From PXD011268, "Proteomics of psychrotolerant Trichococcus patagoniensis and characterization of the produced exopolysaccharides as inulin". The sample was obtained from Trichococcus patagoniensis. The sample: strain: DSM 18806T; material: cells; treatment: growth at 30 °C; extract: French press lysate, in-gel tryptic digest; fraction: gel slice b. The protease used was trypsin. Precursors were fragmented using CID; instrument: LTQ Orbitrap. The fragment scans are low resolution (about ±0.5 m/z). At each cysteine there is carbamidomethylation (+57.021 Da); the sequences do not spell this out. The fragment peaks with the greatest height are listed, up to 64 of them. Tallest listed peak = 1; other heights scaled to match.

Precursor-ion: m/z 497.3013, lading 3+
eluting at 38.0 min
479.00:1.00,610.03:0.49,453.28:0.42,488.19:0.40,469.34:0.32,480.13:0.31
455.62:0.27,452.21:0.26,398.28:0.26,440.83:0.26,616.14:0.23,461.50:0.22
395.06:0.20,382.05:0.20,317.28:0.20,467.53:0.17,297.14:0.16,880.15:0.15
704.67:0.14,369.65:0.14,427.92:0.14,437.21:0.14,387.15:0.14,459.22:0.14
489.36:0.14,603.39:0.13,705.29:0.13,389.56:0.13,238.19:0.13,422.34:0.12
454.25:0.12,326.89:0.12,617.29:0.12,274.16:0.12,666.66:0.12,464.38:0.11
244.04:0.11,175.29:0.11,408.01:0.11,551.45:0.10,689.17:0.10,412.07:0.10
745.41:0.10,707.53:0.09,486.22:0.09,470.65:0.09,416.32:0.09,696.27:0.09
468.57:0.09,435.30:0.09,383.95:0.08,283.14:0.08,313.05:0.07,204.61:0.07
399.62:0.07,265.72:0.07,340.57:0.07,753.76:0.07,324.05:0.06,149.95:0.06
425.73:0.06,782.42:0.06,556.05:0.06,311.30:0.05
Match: NIVIGLGGPIQGVPR
Est. probability: 90%
PTMs: none
Molecular formula: C67H116N20O18
Intensity explained: 28%
Cleavages seen: 5 of 14
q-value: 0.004
Protein match: Formate--tetrahydrofolate ligase (fhs, A0A2T5IKT3)
Position in protein: 176-190
Organism: Trichococcus patagoniensis
Order not shown by the fragments: N1-V3, I4-L6, P9-I10, G12-R15
Peak annotations:
| m/z | ion |
|---|---|
| 427.92 | y4 |
| 556.05 | y5 |
| 383.95 | y7^2 |
| 880.15 | y9 |
| 440.83 | y9^2 |
| 326.89 | b3 |
| 467.53 | b10^2 |
| 479.00 | b5-H2O |
| 412.07 | y8^2 or a4 |
| 610.03 | b6 or b13^2 |
| 480.13 | b5-H2O 13C |